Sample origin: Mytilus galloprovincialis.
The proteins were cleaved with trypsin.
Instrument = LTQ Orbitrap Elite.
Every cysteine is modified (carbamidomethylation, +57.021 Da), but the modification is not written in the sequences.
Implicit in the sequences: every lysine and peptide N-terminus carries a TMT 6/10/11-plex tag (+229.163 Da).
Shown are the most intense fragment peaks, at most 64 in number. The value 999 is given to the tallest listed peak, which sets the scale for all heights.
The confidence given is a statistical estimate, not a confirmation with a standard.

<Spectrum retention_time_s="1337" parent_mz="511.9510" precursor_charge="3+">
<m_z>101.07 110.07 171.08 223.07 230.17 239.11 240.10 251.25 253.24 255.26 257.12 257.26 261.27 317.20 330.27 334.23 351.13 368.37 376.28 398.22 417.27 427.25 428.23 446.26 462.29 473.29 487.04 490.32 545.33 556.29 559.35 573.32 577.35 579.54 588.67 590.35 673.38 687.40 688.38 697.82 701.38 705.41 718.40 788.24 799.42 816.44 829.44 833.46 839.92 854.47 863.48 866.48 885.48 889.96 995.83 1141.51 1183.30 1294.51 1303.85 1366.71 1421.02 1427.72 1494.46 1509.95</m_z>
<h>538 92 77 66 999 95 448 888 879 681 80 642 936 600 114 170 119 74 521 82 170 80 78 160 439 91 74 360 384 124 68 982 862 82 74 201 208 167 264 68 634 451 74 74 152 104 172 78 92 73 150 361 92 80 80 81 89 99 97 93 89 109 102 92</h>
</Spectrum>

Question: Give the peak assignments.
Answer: y1 = 376.28, y2 = 490.32, y3 = 577.35, y4 = 705.41, y5 = 833.46, b1 = 317.20, b3 = 573.32, b4 = 701.38, b5 = 829.44, y2-17 = 473.29, y3-18 = 559.35, y4-18 = 687.40, y4-17 = 688.38, y5-17 = 816.44, b2-18 = 427.25, b2-17 = 428.23, b3-17 = 556.29, a2 = 417.27, a3 = 545.33, a4 = 673.38, imm. Q = 101.07, intact tag = 230.17

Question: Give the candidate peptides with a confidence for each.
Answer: SQQQQQSNK
Probability: 99%
Also possible: none

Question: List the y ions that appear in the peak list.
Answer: y1, y2, y3, y4 and y5.